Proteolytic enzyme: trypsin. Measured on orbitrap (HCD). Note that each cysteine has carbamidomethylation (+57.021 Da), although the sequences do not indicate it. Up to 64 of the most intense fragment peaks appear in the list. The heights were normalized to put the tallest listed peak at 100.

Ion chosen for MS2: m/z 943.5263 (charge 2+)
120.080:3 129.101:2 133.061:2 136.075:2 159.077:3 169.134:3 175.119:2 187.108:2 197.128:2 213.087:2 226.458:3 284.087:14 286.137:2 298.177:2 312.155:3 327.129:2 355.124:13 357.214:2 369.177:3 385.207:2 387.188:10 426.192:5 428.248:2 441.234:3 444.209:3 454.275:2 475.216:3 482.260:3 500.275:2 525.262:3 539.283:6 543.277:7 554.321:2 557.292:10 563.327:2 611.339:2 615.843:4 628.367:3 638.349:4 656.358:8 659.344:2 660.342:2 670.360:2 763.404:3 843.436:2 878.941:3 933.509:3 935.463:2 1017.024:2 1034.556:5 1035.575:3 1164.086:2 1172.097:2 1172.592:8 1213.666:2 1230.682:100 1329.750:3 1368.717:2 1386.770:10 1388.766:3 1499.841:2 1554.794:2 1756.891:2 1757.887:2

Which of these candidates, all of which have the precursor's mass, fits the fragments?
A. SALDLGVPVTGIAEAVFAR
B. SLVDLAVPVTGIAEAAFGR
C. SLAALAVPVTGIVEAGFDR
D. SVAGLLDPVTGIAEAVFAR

A - SALDLGVPVTGIAEAVFAR.

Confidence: firm, 99%
Fragment assignments: 1230.682 -> y_12 | 557.292 -> b_6 | 1386.770 -> y_14 | 387.188 -> b_4 | 656.358 -> b_7 | 539.283 -> b_6-H2O | 1034.556 -> y_10 | 638.349 -> b_7-H2O | 615.843 -> y_12^2+ | 1329.750 -> y_13 | 482.260 -> b_5-H2O | 628.367 -> a_7 | 369.177 -> b_4-H2O | 120.080 -> imm. F | 933.509 -> y_9 | 159.077 -> b_2 | 169.134 -> VP-CO internal | 763.404 -> y_7 | 175.119 -> y_1 | 1499.841 -> y_15 | 286.137 -> DLG internal | 500.275 -> b_5 | 385.207 -> DLGV internal | 197.128 -> VP internal | 563.327 -> y_5 | 1213.666 -> y_12-NH3 | 298.177 -> PVT internal